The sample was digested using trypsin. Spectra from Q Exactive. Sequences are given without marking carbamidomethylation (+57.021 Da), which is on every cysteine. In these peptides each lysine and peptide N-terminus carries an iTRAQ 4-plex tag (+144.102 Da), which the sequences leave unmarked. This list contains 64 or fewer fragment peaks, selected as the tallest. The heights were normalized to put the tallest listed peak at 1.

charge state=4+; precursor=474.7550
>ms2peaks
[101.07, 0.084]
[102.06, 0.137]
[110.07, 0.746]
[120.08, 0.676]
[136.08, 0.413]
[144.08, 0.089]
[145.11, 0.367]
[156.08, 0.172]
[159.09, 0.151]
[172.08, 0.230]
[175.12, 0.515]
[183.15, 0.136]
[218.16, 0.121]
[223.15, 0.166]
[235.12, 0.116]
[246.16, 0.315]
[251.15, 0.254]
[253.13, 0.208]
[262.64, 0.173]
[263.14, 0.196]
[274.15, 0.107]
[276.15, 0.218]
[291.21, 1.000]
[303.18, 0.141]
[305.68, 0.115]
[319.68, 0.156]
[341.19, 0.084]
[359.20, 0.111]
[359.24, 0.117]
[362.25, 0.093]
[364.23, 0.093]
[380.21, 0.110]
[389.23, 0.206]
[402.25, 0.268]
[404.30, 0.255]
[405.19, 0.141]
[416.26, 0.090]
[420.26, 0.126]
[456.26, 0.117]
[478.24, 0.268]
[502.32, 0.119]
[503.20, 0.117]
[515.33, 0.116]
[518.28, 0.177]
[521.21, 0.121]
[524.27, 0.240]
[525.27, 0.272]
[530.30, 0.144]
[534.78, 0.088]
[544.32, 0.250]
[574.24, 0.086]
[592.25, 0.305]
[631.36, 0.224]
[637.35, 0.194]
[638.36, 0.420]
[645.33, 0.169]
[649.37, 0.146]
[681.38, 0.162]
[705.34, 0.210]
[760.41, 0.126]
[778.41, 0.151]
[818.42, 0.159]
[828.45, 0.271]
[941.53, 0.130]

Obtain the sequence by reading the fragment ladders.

Precursor m/z 474.7550, charge 4+, neutral mass 1894.991 Da.

y series, C-terminal end first, starting from the mass of water plus a proton (19.018):
y1 175.12: +156.10 = R
y2 303.18: +128.06 = Q
y3 402.25: +99.07 = V
y5 544.32: +142.07 = maybe A + A
y6 681.38: +137.06 = H
y7 828.45: +147.07 = F
y8 941.53: +113.08 = L/I
From the last y ion up to MH+: 954.47 = an open gap

b ladder (N-terminus first), start = proton (1.007):
b ion 521.21: +520.20 = an open gap
b ion 592.25: +71.04 = A
b ion 705.34: +113.09 = L/I
b ion 818.42: +113.08 = L/I

Across the two ladders, b 818.42 to the complement of y 941.53: 137.06 = H

From these steps alone: [gap 520.20]ALLHLFH[gap 142.07]VQR. L stands for leucine or isoleucine, which have the same mass.

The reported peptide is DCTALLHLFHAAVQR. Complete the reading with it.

Gap 520.20 -> (itraq4)-DC(cam)T (520.207)
Gap 142.07 -> AA (142.074)
Peptide mass: 1894.996 Da (calculated).

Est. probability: 0.99
Ion assignments:
101.07 imm Q
110.07 imm H
120.08 imm F
145.11 intact tag
175.12 y1
303.18 y2
341.19 y6++
364.23 int(LLH)
402.25 y3
456.26 y4-NH3
478.24 b7++
503.20 b3-H2O
521.21 b3
534.78 b8++
544.32 y5
574.24 b4-H2O
592.25 b4
681.38 y6
705.34 b5
818.42 b6
828.45 y7
941.53 y8